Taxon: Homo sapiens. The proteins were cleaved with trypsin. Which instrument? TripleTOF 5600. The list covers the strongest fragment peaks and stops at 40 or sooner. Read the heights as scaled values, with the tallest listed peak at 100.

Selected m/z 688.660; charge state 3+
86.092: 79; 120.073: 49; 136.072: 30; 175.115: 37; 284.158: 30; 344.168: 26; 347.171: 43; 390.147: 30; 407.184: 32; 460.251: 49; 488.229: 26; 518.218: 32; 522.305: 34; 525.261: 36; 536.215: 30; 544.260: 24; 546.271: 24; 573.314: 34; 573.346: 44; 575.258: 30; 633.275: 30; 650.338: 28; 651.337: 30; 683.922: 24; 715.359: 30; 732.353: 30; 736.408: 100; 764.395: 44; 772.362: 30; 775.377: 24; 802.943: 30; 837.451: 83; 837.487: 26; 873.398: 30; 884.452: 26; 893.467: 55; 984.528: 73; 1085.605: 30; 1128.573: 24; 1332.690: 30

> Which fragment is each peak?
y3 +GDR = 347.17, y4 +L = 460.25, y5 +L = 573.35, y6 +Y = 736.41, y7 +T = 837.45, y8 +F = 984.53, b3 +QMF = 407.18, b4 +E = 536.22, b5 +P = 633.28, b6 +V = 732.35, b3-NH3 = 390.15, b4-H2O = 518.22

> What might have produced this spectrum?
QMFEPVSC[Carbamidomethyl]TFTYLLGDR 0.99

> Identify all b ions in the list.
b3, b4, b5 and b6.

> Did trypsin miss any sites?
Zero missed sites.

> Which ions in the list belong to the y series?
y3, y4, y5, y6, y7 and y8.